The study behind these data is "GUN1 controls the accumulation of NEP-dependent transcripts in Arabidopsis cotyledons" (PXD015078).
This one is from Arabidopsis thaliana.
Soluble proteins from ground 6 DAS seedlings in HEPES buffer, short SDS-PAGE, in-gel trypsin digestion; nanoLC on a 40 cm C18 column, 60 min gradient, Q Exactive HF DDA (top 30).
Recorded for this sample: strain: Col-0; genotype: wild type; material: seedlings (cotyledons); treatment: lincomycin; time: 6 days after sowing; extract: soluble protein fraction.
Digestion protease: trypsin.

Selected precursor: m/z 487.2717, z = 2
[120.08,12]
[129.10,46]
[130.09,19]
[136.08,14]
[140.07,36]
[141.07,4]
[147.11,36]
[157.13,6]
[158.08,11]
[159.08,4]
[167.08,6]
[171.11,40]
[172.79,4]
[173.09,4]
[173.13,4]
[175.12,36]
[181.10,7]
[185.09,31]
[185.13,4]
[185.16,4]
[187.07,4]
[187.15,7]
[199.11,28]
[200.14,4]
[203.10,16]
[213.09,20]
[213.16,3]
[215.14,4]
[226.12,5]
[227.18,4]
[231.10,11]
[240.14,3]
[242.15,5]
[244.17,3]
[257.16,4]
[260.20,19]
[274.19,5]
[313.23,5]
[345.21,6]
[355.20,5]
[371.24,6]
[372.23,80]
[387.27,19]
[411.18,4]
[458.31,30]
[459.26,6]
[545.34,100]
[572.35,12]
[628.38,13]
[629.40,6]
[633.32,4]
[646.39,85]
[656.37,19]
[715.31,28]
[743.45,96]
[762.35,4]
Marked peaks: 175.12 = y1, 274.19 = y2, 387.27 = y3, 458.31 = y4, 545.34 = y5, 646.39 = y6, 743.45 = y7, 372.23 = y7(2+), 231.10 = b2, 257.16 = y2-NH3, 628.38 = y6-H2O, 213.09 = b2-H2O, 203.10 = a2, 141.07 = int. SA-H2O, 157.13 = int. AI-CO, 159.08 = int. SA, 171.11 = int. TP-CO, 181.10 = int. TP-H2O, 185.13 = int. AI, 185.16 = int. IV-CO, 199.11 = int. TP, 213.16 = int. IV
Suggested sequence: ETPTSAIVR
Probability: 0.99
Mods: none
Formula: C41H72N12O15
Precursor mass error: +5.0 ppm
Cleavages seen: 7 of 8
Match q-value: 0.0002